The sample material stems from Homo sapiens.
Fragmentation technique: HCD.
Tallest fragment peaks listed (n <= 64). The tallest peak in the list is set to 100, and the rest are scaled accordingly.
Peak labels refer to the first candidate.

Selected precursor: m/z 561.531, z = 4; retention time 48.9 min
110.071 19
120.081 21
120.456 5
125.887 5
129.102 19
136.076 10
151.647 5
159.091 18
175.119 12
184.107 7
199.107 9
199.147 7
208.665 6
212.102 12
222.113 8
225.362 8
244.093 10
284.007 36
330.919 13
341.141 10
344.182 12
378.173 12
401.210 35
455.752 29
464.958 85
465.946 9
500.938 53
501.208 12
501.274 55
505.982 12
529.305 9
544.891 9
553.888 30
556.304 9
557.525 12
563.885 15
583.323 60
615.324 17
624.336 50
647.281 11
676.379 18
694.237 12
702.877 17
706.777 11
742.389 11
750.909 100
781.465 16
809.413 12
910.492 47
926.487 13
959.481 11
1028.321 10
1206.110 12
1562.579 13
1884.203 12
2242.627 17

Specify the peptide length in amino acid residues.
A total of 19 residues.

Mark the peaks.
y1 +R at 175.119 | y3 +PE at 401.210 | y4 +K at 529.305 | y5 +F at 676.379 | y7 +PH at 910.492 | y7++ at 455.752 | y10++ +HSL at 624.336 | y13++ +PGV at 750.909 | y13+++ at 500.938 | b2 +PN at 212.102 | b3 +E at 341.141 | y10-H2O++ at 615.324 | y13-NH3++ at 742.389 | a2 at 184.107 | internal NE at 244.093 | imm. H at 110.071 | imm. F at 120.081 | imm. W at 159.091 | y13+++ M+1 at 501.274

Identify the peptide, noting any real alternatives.
PNEDTWPGVHSLPHFKPER
Confidence: very high, 99%
Close rivals: -

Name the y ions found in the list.
y1, y3, y4, y5, y7, y10 and y13.

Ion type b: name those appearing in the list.
b2 and b3.

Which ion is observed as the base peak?
m/z 750.909 is identified as y13++, representing the last 13 residues (PGVHSLPHFKPER), charge 2+.

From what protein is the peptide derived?
Cyclin-dependent kinase 14 (CDK14, O94921), residues 352 to 370.